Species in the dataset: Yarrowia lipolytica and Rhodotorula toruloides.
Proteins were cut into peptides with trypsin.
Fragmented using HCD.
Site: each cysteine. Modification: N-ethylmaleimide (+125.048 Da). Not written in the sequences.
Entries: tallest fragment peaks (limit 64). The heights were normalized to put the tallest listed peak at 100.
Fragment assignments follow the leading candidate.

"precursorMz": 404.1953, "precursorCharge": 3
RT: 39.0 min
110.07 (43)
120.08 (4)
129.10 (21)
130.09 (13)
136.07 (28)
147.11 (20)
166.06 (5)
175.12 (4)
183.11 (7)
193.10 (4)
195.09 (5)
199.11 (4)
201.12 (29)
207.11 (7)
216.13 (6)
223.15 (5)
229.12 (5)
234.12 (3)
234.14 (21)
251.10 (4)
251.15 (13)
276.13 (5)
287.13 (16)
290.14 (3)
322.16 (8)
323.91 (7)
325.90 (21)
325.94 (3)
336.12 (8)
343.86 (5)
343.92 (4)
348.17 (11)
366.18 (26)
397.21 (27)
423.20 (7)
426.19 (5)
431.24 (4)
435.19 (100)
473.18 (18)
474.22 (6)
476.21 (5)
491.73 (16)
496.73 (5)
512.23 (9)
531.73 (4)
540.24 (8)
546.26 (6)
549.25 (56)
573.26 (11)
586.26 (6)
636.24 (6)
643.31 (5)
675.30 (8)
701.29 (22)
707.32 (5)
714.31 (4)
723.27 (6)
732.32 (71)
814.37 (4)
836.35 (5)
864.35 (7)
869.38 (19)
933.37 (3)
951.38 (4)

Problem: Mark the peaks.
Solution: 147.11 is y1+ | 234.14 is y2+ | 397.21 is y3+ | 199.11 is y3++ | 512.23 is y4+ | 675.30 is y5+ | 732.32 is y6+ | 869.38 is y7+ | 435.19 is y7++ | 491.73 is y8++ | 549.25 is y9++ | 229.12 is b2+ | 814.37 is b7+ | 129.10 is y1-H2O+ | 130.09 is y1-NH3+ | 216.13 is y2-H2O+ | 714.31 is y6-H2O+ | 426.19 is y7-H2O++ | 540.24 is y9-H2O++ | 201.12 is a2+ | 195.09 is int. HG | 223.15 is int. LH-CO | 251.10 is int. YS | 251.15 is int. LH | 336.12 is int. GYD | 366.18 is int. DLH | 423.20 is int. DLHG | 473.18 is int. HGYD | 110.07 is imm. H | 136.07 is imm. Y

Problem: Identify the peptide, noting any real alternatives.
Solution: LDLHGYDYSK
Conf.: 99%